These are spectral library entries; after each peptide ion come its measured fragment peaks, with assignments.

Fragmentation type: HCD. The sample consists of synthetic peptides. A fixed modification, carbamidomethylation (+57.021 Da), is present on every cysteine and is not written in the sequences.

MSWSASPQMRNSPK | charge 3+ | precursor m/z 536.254
m/z 104.053, Int. 6 imm M
m/z 129.102, Int. 7 y1-H2O
m/z 136.076, Int. 4
m/z 146.063, Int. 5
m/z 147.113, Int. 2 y1
m/z 159.092, Int. 23 imm W
m/z 173.129, Int. 2
m/z 175.119, Int. 2
m/z 187.071, Int. 5
m/z 191.085, Int. 21 a2
m/z 201.123, Int. 3
m/z 219.080, Int. 32 b2
m/z 231.098, Int. 4
m/z 238.124, Int. 2
m/z 241.082, Int. 5
m/z 247.076, Int. 2
m/z 259.092, Int. 5
m/z 273.644, Int. 2
m/z 274.116, Int. 5
m/z 289.162, Int. 7
m/z 326.171, Int. 2
m/z 331.157, Int. 3
m/z 354.166, Int. 6
m/z 383.229, Int. 4
m/z 387.148, Int. 12 b3-H2O
m/z 405.156, Int. 3 b3
m/z 428.193, Int. 3
m/z 428.698, Int. 5
m/z 441.200, Int. 3
m/z 442.223, Int. 4
m/z 449.889, Int. 3
m/z 457.887, Int. 23
m/z 463.563, Int. 26 y12+++
m/z 464.717, Int. 2
m/z 475.242, Int. 19
m/z 479.252, Int. 9 y8++
m/z 486.569, Int. 3
m/z 492.185, Int. 3
m/z 492.573, Int. 3 y13+++
m/z 492.897, Int. 3
m/z 502.221, Int. 3
m/z 503.232, Int. 3
m/z 514.567, Int. 3
m/z 515.613, Int. 2
m/z 517.246, Int. 2
m/z 517.310, Int. 2
m/z 517.588, Int. 3
m/z 517.893, Int. 7
m/z 520.254, Int. 5
m/z 521.240, Int. 2
m/z 521.730, Int. 2
m/z 522.768, Int. 20 y9++
m/z 524.249, Int. 5
m/z 524.575, Int. 5
m/z 527.279, Int. 4
m/z 527.777, Int. 7
m/z 528.267, Int. 4
m/z 529.965, Int. 51
m/z 530.252, Int. 32 precursor-H2O+++
m/z 530.579, Int. 32 precursor-NH3+++
m/z 538.776, Int. 2
m/z 546.280, Int. 13
m/z 557.246, Int. 3
m/z 558.285, Int. 35 y10++
m/z 565.264, Int. 2
m/z 566.791, Int. 4
m/z 574.267, Int. 7
m/z 592.794, Int. 3 y11-H2O++
m/z 597.300, Int. 3
m/z 598.312, Int. 3
m/z 601.801, Int. 95 y11++
m/z 608.778, Int. 5
m/z 616.823, Int. 3
m/z 617.284, Int. 9
m/z 617.784, Int. 24
m/z 630.317, Int. 2
m/z 659.824, Int. 6
m/z 661.305, Int. 13
m/z 665.318, Int. 2
m/z 671.349, Int. 9
m/z 673.829, Int. 5
m/z 674.326, Int. 28
m/z 681.349, Int. 7
m/z 682.336, Int. 3
m/z 682.895, Int. 3
m/z 685.834, Int. 4 y12-H2O++
m/z 686.332, Int. 5 y12-NH3++
m/z 694.841, Int. 100 y12++
m/z 726.342, Int. 4
m/z 727.347, Int. 4
m/z 729.349, Int. 8 y13-H2O++
m/z 732.344, Int. 6
m/z 738.357, Int. 75 y13++
m/z 743.345, Int. 3
m/z 855.383, Int. 6
m/z 856.388, Int. 8
m/z 926.423, Int. 2
m/z 927.427, Int. 3
m/z 1042.446, Int. 5
m/z 1113.485, Int. 2
Reliability: firm, 99%